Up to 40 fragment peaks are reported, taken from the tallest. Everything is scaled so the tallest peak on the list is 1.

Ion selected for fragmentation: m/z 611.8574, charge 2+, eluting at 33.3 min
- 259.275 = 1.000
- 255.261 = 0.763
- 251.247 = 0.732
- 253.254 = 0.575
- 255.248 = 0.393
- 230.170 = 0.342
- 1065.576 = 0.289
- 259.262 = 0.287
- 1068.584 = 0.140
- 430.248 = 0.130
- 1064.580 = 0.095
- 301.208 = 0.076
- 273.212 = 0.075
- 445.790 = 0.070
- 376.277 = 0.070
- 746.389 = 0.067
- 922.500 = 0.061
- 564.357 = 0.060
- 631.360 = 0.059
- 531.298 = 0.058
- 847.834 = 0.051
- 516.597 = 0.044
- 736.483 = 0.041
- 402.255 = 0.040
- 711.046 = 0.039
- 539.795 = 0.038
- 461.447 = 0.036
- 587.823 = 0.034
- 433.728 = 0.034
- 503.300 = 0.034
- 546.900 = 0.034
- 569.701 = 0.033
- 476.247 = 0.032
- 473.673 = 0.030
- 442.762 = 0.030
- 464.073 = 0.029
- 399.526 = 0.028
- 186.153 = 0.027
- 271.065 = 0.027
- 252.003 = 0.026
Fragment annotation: 376.277: y(1) | 564.357: y(3) | 922.500: y(6) | 301.208: b(1) | 430.248: b(2) | 531.298: b(3) | 746.389: b(5) | 273.212: a(1) | 402.255: a(2) | 503.300: a(3) | 230.170: intact tag
Best match: [TMT6plex]-AETQSTK[TMT6plex]
Match probability: 90%
Alternative assignments: none
Mods: a TMT 6/10/11-plex tag on the N-terminus and a TMT 6/10/11-plex tag on K7; Monoisotopic mass: 1221.6971 Da; Precursor mass error: +2.6 ppm; Matched intensity: 17%; Cleavages seen: 6 of 6; Protein: La-related protein 1 (MGAL_10B072691, A0A8B6HTX5); Protein positions: 683-689; Organism: Mytilus galloprovincialis; Neutral mass: 1221.700 Da

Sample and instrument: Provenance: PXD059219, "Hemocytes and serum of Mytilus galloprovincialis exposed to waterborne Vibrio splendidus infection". The material is from Mytilus galloprovincialis. Peptides were produced with trypsin as the protease. Acquired on LTQ Orbitrap Elite.